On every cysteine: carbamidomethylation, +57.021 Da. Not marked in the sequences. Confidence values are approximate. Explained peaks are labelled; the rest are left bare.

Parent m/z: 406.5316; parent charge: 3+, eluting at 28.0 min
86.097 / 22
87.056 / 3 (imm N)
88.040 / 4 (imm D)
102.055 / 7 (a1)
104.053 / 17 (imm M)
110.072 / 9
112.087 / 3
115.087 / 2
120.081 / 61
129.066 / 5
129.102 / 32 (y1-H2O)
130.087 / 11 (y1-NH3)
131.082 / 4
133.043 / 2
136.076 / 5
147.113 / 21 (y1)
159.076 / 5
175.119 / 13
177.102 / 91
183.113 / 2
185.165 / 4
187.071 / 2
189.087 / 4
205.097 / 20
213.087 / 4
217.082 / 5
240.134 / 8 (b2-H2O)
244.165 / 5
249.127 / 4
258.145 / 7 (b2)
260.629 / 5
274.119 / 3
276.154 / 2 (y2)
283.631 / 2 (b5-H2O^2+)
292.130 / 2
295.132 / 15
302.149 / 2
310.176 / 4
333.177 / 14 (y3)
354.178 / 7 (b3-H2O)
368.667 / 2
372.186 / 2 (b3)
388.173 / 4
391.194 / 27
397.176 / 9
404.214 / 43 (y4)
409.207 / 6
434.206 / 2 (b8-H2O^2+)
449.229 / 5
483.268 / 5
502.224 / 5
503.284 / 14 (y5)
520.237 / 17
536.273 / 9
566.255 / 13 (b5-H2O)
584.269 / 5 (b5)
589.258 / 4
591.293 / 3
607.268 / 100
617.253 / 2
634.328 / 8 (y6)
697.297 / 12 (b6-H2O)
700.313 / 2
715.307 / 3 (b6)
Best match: EKNPDMVAGEK (confidence 99%)
Elemental formula: C50H84N14O19S
Calculated monoisotopic mass: 1216.5758 Da
Precursor mass error: -2.3 ppm
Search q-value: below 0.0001
Protein's organism: Mus musculus
Neutral mass: 1216.573 Da
Residues the ladder does not order: E1-K2, P4-D5

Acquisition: Source species: Mus musculus. The sample: strain: CT26; tumor type: colorectal cancer; extract: membrane-enriched fraction. The protease used was trypsin. The instrument in this experiment was Q Exactive; ions were fragmented by HCD.